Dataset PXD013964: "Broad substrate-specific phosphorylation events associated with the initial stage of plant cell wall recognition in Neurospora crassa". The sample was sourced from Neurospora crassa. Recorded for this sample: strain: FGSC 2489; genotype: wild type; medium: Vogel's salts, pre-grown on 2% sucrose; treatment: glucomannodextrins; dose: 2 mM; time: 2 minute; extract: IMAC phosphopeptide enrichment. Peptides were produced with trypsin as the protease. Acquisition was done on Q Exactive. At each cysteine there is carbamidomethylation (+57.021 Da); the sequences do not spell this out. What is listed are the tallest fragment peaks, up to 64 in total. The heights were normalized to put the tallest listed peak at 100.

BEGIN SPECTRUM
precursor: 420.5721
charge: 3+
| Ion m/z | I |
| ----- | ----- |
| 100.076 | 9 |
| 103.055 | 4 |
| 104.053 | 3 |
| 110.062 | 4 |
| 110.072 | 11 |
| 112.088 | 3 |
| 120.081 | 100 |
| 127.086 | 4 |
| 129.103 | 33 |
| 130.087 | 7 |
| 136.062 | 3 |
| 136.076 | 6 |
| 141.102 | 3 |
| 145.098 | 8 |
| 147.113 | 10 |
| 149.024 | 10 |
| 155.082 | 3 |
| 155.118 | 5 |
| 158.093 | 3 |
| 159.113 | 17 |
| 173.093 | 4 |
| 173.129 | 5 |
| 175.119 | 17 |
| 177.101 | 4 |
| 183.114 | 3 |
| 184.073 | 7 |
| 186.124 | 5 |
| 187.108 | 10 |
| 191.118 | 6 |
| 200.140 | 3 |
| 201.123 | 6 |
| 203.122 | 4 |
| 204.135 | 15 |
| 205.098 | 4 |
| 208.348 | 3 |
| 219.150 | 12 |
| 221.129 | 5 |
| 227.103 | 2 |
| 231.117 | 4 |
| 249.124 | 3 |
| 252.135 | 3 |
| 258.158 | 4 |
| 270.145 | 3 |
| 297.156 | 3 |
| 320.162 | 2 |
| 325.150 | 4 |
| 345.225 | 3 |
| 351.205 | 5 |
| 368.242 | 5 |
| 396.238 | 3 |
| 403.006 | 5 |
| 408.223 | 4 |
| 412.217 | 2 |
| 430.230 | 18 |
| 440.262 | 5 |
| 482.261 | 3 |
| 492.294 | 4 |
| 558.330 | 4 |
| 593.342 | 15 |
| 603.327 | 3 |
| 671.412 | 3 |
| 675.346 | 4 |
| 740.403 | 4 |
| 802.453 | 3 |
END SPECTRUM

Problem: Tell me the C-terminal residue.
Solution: Lysine, i.e. K.

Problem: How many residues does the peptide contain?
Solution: It has 12 residues.

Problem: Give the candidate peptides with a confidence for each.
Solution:
1. ATSVVMLKPEGK | 99%

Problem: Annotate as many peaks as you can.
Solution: Imm-M = 104.053 | y1-H2O+ = 129.103 | y1-NH3+ = 130.087 | a2+ = 145.098 | y1+ = 147.113 | b2-H2O+ = 155.082 | b2+ = 173.093 | y2-H2O+ = 186.124 | y2-NH3+ = 187.108 | y2+ = 204.135 | y4-H2O+ = 412.217 | y4+ = 430.230 | y5+ = 558.330 | y6+ = 671.412 | y7+ = 802.453